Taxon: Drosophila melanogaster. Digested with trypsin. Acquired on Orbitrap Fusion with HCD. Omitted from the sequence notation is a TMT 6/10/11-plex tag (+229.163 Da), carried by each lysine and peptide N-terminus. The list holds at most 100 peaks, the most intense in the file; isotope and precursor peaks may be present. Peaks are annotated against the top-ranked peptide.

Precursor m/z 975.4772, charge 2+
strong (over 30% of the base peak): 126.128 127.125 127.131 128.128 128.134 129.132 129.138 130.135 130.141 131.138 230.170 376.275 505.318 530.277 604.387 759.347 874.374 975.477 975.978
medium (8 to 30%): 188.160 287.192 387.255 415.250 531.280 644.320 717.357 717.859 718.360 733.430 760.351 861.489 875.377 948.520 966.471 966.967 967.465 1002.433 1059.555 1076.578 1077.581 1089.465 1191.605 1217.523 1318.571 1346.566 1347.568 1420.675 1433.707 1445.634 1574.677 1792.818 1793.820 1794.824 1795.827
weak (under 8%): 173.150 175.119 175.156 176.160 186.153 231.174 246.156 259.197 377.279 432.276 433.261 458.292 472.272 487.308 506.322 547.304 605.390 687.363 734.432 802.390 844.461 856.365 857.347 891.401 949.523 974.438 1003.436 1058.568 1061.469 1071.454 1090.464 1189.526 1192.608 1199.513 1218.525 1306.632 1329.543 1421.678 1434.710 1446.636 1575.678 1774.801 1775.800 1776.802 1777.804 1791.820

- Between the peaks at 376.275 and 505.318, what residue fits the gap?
  The residue mass of glutamate (E) is 129.043, which matches the gap of 129.043.

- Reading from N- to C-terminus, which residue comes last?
  K, lysine.

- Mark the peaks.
  376.275,y1
505.318,y2
604.387,y3
733.430,y4
861.489,y5
948.520,y6
1076.578,y7
1191.605,y8
1306.632,y9
1420.675,y10
287.192,b1
415.250,b2
530.277,b3
644.320,b4
759.347,b5
874.374,b6
1002.433,b7
1089.465,b8
1217.523,b9
1346.566,b10
1445.634,b11
1574.677,b12
487.308,y2-H2O
844.461,y5-NH3
1058.568,y7-H2O
1059.555,y7-NH3
856.365,b6-H2O
857.347,b6-NH3
1071.454,b8-H2O
1199.513,b9-H2O
1329.543,b10-NH3
259.197,a1
387.255,a2
974.438,a7
1061.469,a8
1189.526,a9
1318.571,a10
966.471,parent-H2O(2+)
966.967,parent-NH3(2+)
975.477,parent(2+)
230.170,tag ion
126.128,reporter ion
127.125,reporter ion
127.131,reporter ion
128.128,reporter ion
128.134,reporter ion
129.132,reporter ion
129.138,reporter ion
130.135,reporter ion
130.141,reporter ion
131.138,reporter ion
231.174,tag ion+i
377.279,y1+i
506.322,y2+i
531.280,b3+i
605.390,y3+i
734.432,y4+i
760.351,b5+i
875.377,b6+i
949.523,y6+i
967.465,parent-NH3(2+)+i
975.978,parent(2+)+i
1003.436,b7+i
1077.581,y7+i
1090.464,b8+i
1192.608,y8+i
1218.525,b9+i
1347.568,b10+i
1421.678,y10+i
1446.636,b11+i
1575.678,b12+i

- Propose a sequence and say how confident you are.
  GQDNDDQSQEVEK (confident)